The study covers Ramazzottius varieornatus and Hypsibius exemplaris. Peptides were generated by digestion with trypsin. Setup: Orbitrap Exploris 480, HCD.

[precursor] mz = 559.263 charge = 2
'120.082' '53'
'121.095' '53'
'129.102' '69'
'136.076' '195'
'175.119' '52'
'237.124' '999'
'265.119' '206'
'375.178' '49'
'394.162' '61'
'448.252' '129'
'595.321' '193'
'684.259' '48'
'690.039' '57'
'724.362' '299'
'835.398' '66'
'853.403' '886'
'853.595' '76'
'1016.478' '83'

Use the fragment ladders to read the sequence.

Precursor record: m/z 559.263 | charge 2+ | neutral mass 1116.511 Da.

y ions read from the C-terminal end; the starting point is water plus a proton (19.018):
y1 175.119: +156.101 = R
y(n) 448.252: +273.133 = a gap that fits C(+57.02) + L/I (order open)
y(n) 595.321: +147.069 = F
y(n) 724.362: +129.041 = E
y(n) 853.403: +129.041 = E
y(n) 1016.478: +163.075 = Y
Subtract the last y ion from the whole peptide (MH+): 101.04 = T

b ions read from the N-terminal end; the starting point is a proton (1.007):
b2 265.119: +264.112 = a gap that fits T + Y (order open)
b3 394.162: +129.043 = E

From these steps alone: TYEEF<gap 273.133>R.

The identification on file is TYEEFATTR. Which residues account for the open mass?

Gap 273.133 -> ATT (273.132)
The whole peptide comes to 1116.509 Da, against 1116.511 measured.

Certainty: 99%
Explained peaks: 175.119 (y1) | 448.252 (y4) | 595.321 (y5) | 724.362 (y6) | 853.403 (y7) | 1016.478 (y8) | 265.119 (b2) | 394.162 (b3) | 835.398 (y7-H2O) | 237.124 (a2) | 120.082 (Imm-F) | 136.076 (Imm-Y)